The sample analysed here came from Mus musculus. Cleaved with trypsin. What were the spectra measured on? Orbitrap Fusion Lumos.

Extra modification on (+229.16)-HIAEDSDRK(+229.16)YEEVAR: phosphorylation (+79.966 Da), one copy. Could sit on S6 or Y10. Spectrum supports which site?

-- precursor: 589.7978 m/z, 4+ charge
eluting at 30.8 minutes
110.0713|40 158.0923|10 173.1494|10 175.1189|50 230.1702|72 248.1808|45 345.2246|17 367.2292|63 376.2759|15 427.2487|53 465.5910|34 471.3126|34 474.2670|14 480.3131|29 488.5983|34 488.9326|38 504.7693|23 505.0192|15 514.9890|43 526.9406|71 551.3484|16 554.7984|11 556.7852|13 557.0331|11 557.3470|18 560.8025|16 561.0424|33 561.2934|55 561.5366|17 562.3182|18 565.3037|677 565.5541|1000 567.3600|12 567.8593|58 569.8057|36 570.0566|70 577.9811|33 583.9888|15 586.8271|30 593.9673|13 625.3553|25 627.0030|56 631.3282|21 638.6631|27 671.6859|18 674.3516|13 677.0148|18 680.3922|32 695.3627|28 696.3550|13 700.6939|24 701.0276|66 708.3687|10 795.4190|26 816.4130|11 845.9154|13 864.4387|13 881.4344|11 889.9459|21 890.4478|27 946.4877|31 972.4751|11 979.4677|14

y8 3+ at 427.2487, y9 3+ at 465.5910 and y7 2+ at 562.3182 can be explained by S6 but not by Y10. Modified at S6: (+229.16)-HIAEDS(+79.97)DRK(+229.16)YEEVAR.

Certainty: 98%
Ions assigned:
- parent-H3PO4 4+ M+1, 565.5541
- parent-H3PO4 4+, 565.3037
- whole tag, 230.1702
- b1, 367.2292
- y8 3+, 427.2487
- y1, 175.1189
- immonium H, 110.0713
- y9 3+, 465.5910
- b4, 680.3922
- y14-H3PO4 2+, 946.4877
- b2, 480.3131
- y13-H3PO4 2+ M+1, 890.4478
- b5, 795.4190
- y13-H3PO4 2+, 889.9459
- y7 2+, 562.3182
- y3, 345.2246
- b3, 551.3484
- y4, 474.2670
- b7-H3PO4, 979.4677
- b6-H3PO4, 864.4387
- y1-NH3, 158.0923